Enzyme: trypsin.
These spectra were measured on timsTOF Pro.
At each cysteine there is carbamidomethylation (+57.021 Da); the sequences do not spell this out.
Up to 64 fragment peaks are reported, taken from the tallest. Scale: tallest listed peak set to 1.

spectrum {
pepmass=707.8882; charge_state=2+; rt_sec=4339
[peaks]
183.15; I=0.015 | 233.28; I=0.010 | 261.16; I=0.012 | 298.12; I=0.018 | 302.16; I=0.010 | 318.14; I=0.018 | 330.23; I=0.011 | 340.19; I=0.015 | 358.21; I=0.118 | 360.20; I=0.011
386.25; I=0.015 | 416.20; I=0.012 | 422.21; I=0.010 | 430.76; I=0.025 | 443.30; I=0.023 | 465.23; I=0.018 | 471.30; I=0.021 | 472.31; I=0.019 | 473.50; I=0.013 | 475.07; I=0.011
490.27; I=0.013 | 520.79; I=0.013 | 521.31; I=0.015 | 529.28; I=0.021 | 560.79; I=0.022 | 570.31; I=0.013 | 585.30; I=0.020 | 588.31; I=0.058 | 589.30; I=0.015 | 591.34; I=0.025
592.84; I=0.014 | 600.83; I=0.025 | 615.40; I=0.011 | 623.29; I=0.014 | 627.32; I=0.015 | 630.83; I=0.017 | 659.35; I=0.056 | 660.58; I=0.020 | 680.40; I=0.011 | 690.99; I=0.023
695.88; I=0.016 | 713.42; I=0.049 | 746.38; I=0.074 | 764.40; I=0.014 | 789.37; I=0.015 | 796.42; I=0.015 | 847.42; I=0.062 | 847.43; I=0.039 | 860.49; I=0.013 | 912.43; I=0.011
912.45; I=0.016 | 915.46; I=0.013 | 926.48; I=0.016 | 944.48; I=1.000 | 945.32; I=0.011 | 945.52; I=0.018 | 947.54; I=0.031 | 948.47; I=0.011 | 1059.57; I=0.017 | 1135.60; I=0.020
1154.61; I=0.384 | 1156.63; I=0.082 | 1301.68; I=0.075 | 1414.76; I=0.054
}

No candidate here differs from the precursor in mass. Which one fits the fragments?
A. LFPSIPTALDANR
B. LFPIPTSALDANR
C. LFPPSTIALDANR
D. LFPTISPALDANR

Option B.

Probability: 99%
Interpreted peaks:
  944.48 y9
  1154.61 y11
  358.21 b3
  1301.68 y12
  746.38 y7
  588.31 y5
  659.35 y6
  1414.76 precursor
  847.43 y8
  471.30 b4
  529.28 y10^2+
  926.48 y9-H2O
  570.31 y5-H2O
  261.16 b2
  360.20 y3